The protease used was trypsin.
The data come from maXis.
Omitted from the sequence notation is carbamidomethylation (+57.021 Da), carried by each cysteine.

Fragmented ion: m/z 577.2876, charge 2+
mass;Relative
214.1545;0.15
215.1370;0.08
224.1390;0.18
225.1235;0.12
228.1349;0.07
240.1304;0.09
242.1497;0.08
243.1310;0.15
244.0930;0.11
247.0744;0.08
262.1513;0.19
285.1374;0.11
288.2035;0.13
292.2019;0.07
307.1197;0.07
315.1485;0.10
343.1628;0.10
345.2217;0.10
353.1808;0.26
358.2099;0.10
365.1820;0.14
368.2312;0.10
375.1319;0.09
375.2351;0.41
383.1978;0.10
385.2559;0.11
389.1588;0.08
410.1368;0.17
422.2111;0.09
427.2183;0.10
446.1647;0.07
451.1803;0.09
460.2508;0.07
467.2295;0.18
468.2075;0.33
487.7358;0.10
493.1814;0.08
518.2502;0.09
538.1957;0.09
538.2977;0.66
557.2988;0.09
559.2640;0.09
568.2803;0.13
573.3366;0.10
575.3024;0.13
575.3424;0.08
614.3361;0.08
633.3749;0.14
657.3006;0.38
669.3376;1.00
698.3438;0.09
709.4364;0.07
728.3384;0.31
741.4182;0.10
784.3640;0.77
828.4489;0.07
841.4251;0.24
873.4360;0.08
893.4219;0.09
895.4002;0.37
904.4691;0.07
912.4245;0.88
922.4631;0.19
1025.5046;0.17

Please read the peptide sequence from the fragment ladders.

The 2+ precursor at m/z 577.2876 corresponds to a neutral mass of 1152.561 Da.

From a start of water plus a proton (19.018), the y ions read from the C-terminal end:
y2 262.1513: +243.1335 = tentatively D + K, or R + S, order unknown
y3 375.2351: +113.0838 = L/I
y4 538.2977: +163.0626 = Y
y5 669.3376: +131.0399 = M
y6 784.3640: +115.0264 = D
y7 912.4245: +128.0605 = Q
y8 1025.5046: +113.0801 = L/I
Going from the last y ion to the whole peptide (MH+): 128.06 = Q

Combined: QLQDMYL[243.1335]. These steps give only the mass of each gap. L stands for leucine or isoleucine, which have the same mass.

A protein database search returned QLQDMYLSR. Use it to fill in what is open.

- SR: calculated 243.133, observed 243.1335
Calculated mass 1152.560 Da; observed 1152.561 Da.

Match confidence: 99%
Fragment ions: 669.3376 is y5 | 912.4245 is y7 | 784.3640 is y6 | 538.2977 is y4 | 375.2351 is y3 | 895.4002 is y7-NH3 | 468.2075 is b4-NH3 | 353.1808 is b3-NH3 | 262.1513 is y2 | 467.2295 is b4-H2O | 224.1390 is b2-H2O | 410.1368 is internal DMY | 1025.5046 is y8 | 214.1545 is a2 | 568.2803 is p-H2O++ | 225.1235 is b2-NH3 | 244.0930 is internal QD | 358.2099 is y3-NH3 | 538.1957 is internal QDMY | 375.1319 is internal QDM | 242.1497 is b2 | 247.0744 is internal DM